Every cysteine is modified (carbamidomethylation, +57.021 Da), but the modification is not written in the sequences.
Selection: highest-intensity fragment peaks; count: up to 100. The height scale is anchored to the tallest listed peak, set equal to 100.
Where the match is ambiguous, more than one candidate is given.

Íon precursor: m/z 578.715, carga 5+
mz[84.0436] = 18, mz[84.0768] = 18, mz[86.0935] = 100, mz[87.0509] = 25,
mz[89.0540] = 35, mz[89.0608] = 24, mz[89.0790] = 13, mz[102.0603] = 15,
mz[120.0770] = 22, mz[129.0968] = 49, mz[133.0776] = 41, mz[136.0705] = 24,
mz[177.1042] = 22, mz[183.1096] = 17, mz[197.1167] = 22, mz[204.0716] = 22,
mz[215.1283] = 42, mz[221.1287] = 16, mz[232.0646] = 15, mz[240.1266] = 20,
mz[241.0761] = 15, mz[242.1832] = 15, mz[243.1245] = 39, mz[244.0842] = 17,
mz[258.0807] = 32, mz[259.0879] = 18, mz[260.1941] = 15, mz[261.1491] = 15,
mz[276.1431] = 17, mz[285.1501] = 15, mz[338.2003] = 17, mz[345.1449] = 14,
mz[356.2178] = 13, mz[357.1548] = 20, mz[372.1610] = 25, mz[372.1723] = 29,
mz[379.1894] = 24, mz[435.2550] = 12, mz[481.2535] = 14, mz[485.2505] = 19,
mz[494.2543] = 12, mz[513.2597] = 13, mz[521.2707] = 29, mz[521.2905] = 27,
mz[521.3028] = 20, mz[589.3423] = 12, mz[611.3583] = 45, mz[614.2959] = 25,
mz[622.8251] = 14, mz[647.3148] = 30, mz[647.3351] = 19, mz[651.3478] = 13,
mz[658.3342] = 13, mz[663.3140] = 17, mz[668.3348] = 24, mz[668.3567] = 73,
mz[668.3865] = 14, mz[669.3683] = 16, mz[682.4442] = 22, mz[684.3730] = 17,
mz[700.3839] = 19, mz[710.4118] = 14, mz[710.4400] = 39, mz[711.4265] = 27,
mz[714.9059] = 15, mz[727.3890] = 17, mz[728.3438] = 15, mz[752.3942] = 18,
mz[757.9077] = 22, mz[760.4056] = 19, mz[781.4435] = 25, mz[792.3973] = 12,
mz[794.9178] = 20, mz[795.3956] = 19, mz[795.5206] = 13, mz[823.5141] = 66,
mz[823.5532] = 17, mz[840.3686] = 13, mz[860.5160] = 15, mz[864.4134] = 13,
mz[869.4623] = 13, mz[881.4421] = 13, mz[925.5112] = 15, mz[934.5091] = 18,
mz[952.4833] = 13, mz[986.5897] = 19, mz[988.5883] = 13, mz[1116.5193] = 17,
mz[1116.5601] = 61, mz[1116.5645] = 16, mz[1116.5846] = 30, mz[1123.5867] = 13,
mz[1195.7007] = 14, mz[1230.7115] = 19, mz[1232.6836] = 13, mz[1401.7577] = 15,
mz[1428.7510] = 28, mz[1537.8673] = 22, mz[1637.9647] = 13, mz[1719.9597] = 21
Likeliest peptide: MLRPLVIYPFHLGVTEAGNLFSSSIK
Conf.: probable, 90%
Alternatives: none in contention
Molecular formula: C135H213N33O35S
Theoretical neutral mass: 2888.5623 Da
Explained intensity: 33%
Cleavages seen: 11 of 25
Protein: 4-hydroxy-3-methylbut-2-en-1-yl diphosphate synthase (flavodoxin) (ispG, O25342)
Location: 188-213
Taxon: Helicobacter pylori
Observed mass: 2888.539 Da
Order taken from the database: M1-L5, P9-F10, L12-G13, V14-N19, I25-K26
Explained peaks:
ion	m/z
y2	260.1941
y5	521.2905
y5^2+	261.1491
y6	668.3567
y7	781.4435
y18^2+	952.4833
y20^3+	727.3890
y21^3+	760.4056
b5	611.3583
b6	710.4400
b7	823.5141
b8	986.5897
b10	1230.7115
b11^2+	684.3730
b13	1537.8673
y2-H2O	242.1832
y6-NH3	651.3478
y9-H2O	934.5091
y13-NH3^2+	668.3348
b4-NH3	481.2535
b15-H2O	1719.9597
b16-NH3^2+	925.5112
a6	682.4442
a7	795.5206
IYPF internal	521.2707
E-H2O immonium	84.0436
L/I immonium	86.0935

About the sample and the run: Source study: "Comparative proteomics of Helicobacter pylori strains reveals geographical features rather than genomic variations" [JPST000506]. The study profiles the whole proteomes of 7 Helicobacter pylori strains by LC-MS/MS. It searches the data against a non-redundant tryptic peptide database built from 52 sequenced H. pylori genomes, so that strains without a sequenced genome can also be analysed. Strains are clustered by proteome profile and compared with genome-based clustering, and phosphorylation sites are identified. Sample details: organism: Helicobacter pylori. Protease: trypsin.